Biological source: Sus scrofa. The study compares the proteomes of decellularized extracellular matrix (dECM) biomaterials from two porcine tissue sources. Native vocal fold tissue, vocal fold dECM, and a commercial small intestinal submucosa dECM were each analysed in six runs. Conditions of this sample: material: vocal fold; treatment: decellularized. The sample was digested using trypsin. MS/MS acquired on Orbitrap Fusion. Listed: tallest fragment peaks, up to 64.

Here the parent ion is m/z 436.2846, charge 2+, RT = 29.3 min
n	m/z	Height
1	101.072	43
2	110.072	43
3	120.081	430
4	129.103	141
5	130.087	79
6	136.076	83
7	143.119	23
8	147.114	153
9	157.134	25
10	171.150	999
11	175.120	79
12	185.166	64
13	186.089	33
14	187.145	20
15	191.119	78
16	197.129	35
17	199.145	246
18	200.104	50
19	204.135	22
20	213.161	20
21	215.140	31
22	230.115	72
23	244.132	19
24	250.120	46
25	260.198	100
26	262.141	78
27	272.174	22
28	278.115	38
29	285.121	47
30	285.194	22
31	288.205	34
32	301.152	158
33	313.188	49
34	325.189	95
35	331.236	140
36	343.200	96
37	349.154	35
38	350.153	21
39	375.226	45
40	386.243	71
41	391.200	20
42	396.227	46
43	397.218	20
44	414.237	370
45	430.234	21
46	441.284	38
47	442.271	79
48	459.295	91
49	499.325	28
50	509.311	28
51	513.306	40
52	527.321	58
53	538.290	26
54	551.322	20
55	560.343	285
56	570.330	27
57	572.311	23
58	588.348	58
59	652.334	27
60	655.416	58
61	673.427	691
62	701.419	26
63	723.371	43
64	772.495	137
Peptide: VVLTQAIK - secure
Calculated monoisotopic mass: 870.5539 Da
Mass error: +0.9 ppm
Cleavages seen: 7 of 7
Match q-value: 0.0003
Fragment matches:
147.11,y1
260.20,y2
331.24,y3
459.30,y4
560.34,y5
673.43,y6
772.50,y7
199.15,b2
129.10,y1-H2O
130.09,y1-NH3
441.28,y4-H2O
442.27,y4-NH3
655.42,y6-H2O
171.15,a2
185.17,VL-CO internal
187.15,LT-CO internal
197.13,LT-H2O internal
200.10,QA internal
213.16,VL internal
215.14,LT internal
230.12,TQ internal
301.15,TQA internal
313.19,QAI internal
325.19,LTQ-H2O internal
343.20,LTQ internal
414.24,LTQA internal
101.07,Imm-Q
Apparently also in the isolation window: FANYIDK [z=2] - y2 262.14, y3 375.23, y4 538.29, y5 652.33, y6 723.37